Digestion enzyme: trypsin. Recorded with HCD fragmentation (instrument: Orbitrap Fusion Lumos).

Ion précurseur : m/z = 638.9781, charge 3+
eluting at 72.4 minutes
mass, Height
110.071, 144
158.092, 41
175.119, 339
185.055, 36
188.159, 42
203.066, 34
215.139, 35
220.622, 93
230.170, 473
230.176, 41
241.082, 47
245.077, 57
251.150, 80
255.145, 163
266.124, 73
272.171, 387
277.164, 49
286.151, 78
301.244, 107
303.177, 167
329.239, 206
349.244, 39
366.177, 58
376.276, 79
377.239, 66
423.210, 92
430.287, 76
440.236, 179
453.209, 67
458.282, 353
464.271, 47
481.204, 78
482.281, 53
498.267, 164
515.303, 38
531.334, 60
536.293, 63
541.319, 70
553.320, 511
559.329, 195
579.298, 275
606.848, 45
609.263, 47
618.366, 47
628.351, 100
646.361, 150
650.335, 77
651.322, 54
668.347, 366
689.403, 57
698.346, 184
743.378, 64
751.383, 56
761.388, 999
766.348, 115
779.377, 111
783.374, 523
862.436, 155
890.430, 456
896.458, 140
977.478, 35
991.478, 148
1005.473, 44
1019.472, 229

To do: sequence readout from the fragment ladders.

The uncharged mass of the precursor at m/z 638.9781 (3+) is 1913.912 Da.

Beginning at water plus a proton (19.018), read the y ions from the C-terminus:
y1 175.119: +156.101 = R
y2 303.177: +128.058 = Q
y3 440.236: +137.059 = H
y4 553.320: +113.084 = L/I
y5 668.347: +115.027 = D
y6 783.374: +115.027 = a gap consistent with D
y7 896.458: +113.084 = L/I
Delta mass, final y ion to intact peptide (MH+): 1018.46 = an unread stretch

b ladder (N-terminus first), start = proton (1.007):
b1 329.239: +328.232 = V with the terminal +229.16
b2 458.282: +129.043 = E
b3 559.329: +101.047 = T
b4 646.361: +87.032 = S
b5 761.388: +115.027 = D
b6 890.430: +129.042 = E
b7 1019.472: +129.042 = E

These steps get as far as (tmt)-VETSDEEL<115.027>DLHQR, leaving the gaps open. L stands for leucine or isoleucine, which have the same mass.

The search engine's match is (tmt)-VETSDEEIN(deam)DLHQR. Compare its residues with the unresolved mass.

115.027: N(deam), 115.027 by calculation
Whole peptide: calculated 1913.917 Da, measured 1913.912.

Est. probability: 0.99
Labelled peaks: H immonium (110.071), y1-NH3 (158.092), y1 (175.119), int. SD-H2O (185.055), int. SD (203.066), y3²⁺ (220.622), intact tag (230.170), int. DE (245.077), int. LH (251.150), int. HQ (266.124), y4²⁺ (277.164), y2-NH3 (286.151), a1 (301.244), y2 (303.177), b1 (329.239), int. DLH (366.177), y3-NH3 (423.210), a2 (430.287), y3 (440.236), b2 (458.282), int. N(deam)DLH (481.204), a3 (531.334), y4-NH3 (536.293), b3-H2O (541.319), y4 (553.320), b3 (559.329), a4 (618.366), b4-H2O (628.351), b4 (646.361), y5-H2O (650.335), y5-NH3 (651.322), y5 (668.347), b5-H2O (743.378), b5 (761.388), y6-NH3 (766.348), y6 (783.374), a6 (862.436), b6 (890.430), y7 (896.458), a7 (991.478), b7 (1019.472)